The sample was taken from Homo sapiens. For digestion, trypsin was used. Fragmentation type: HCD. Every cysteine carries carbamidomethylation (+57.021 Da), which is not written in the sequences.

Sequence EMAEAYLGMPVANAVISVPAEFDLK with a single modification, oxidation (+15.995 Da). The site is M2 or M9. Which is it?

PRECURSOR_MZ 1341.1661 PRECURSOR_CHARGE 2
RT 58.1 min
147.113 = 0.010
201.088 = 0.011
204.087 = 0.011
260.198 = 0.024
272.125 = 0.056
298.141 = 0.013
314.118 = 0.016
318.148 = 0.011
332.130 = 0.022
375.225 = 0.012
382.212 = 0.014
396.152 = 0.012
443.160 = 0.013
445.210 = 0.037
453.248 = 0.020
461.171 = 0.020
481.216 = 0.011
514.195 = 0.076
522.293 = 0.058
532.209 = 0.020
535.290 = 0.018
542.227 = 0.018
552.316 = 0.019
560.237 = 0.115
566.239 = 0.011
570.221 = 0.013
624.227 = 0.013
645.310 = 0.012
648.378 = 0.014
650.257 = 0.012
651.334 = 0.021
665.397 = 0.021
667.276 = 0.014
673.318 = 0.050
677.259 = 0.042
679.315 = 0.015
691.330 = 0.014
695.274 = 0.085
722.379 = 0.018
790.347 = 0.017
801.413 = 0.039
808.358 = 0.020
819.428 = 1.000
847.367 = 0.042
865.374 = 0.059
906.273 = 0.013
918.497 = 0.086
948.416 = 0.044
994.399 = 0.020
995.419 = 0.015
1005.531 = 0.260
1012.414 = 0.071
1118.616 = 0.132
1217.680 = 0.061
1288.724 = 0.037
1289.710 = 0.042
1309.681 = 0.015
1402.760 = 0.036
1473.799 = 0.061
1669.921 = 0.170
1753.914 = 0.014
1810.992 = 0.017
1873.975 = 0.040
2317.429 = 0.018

b_6 at 695.274, b_8 at 865.374 and y_18 at 1873.975 can be matched with the modification on M9, but not with it on M2. Site = M9; peptide = EMAEAYLGM[Oxidation]PVANAVISVPAEFDLK.

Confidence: 99%
Peaks accounted for:
* 147.113 = y_1
* 201.088 = internal-AE
* 260.198 = y_2
* 272.125 = internal-AEA
* 298.141 = internal-PAE
* 314.118 = b_3-H2O
* 318.148 = internal-LGM[Oxidation]
* 332.130 = b_3
* 375.225 = y_3
* 382.212 = internal-PVAN
* 443.160 = b_4-H2O
* 445.210 = internal-PAEF
* 453.248 = internal-PVANA
* 461.171 = b_4
* 481.216 = internal-YLGM[Oxidation]
* 514.195 = b_5-H2O
* 522.293 = y_4
* 532.209 = b_5
* 552.316 = internal-PVANAV
* 560.237 = internal-PAEFD
* 651.334 = y_5
* 667.276 = a_6
* 673.318 = internal-PAEFDL
* 677.259 = b_6-H2O
* 695.274 = b_6
* 722.379 = y_6
* 790.347 = b_7-H2O
* 801.413 = y_7-H2O
* 808.358 = b_7
* 819.428 = y_7
* 847.367 = b_8-H2O
* 865.374 = b_8
* 918.497 = y_8
* 948.416 = b_9-CH4SO
* 994.399 = b_9-H2O
* 1005.531 = y_9
* 1012.414 = b_9
* 1118.616 = y_10
* 1217.680 = y_11
* 1288.724 = y_12
* 1402.760 = y_13
* 1473.799 = y_14
* 1669.921 = y_16
* 1873.975 = y_18